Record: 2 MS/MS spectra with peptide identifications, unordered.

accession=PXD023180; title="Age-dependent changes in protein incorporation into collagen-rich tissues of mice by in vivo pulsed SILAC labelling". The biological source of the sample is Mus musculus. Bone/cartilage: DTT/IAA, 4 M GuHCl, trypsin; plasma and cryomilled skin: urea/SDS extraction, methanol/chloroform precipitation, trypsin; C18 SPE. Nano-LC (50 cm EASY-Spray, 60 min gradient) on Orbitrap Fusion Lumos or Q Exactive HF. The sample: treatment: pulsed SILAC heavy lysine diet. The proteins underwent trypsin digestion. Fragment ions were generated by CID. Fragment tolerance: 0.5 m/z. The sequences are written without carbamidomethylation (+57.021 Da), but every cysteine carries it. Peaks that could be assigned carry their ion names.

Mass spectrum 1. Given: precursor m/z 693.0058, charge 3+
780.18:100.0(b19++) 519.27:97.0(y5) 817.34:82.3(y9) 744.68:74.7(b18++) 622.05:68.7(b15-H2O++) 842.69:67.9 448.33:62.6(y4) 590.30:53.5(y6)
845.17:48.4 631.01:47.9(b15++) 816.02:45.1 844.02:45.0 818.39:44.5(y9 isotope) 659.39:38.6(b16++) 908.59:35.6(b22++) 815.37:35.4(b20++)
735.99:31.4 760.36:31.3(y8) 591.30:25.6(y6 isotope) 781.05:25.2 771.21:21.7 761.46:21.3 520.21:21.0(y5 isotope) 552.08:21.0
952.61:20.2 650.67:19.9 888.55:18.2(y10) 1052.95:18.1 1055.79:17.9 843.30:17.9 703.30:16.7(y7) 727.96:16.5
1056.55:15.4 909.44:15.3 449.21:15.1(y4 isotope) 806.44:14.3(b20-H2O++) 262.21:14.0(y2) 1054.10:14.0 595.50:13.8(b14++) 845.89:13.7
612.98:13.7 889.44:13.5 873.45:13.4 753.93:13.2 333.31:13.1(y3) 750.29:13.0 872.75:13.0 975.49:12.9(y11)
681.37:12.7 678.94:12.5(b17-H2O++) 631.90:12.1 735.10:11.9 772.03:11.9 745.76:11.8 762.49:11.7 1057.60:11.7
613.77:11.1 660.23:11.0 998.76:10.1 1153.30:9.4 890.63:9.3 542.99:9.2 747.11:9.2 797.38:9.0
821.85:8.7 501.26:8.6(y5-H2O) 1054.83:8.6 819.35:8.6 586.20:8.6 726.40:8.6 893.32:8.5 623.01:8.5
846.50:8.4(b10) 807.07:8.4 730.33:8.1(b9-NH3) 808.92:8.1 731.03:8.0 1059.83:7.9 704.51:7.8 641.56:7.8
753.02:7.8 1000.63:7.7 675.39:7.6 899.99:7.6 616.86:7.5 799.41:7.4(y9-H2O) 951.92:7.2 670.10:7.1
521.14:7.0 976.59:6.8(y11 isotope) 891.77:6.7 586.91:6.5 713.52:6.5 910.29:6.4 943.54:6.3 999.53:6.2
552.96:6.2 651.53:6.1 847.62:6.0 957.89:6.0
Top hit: RAGSSSGSGVQGASAGGLAADASR
Estimated confidence: 0.99
Monoisotopic mass: 2075.9944 Da | Organism: Mus musculus | Precursor neutral mass: 2075.996 Da | Residues the ladder does not order: R1-V10, Q11-A13, S23-R24

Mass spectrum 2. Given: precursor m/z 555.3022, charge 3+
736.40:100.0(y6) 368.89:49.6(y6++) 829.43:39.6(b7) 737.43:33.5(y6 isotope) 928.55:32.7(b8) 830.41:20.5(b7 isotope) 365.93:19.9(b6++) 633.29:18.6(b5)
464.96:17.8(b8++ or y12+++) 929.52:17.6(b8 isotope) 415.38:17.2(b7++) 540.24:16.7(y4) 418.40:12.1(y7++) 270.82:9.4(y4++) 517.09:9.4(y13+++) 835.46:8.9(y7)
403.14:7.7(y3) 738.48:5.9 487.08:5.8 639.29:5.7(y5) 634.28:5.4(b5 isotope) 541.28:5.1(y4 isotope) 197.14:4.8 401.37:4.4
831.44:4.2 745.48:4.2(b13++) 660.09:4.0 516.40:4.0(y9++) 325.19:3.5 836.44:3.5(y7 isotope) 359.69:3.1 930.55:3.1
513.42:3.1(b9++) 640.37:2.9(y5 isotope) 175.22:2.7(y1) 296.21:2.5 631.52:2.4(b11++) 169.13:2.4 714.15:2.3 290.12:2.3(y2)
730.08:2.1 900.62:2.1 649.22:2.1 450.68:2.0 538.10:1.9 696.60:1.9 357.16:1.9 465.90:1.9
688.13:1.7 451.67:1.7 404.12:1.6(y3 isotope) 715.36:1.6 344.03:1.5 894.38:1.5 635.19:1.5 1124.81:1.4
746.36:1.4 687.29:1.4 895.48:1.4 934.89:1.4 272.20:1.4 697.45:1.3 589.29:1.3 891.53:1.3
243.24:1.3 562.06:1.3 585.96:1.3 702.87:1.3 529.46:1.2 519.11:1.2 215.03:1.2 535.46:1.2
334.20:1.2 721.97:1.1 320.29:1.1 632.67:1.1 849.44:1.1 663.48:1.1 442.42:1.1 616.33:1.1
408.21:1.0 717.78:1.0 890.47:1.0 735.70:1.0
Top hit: DRPTYPVVPVHLDR
Estimated confidence: 0.99
Monoisotopic mass: 1662.8842 Da | Organism: Mus musculus | Precursor neutral mass: 1662.885 Da | Residues the ladder does not order: R2-Y5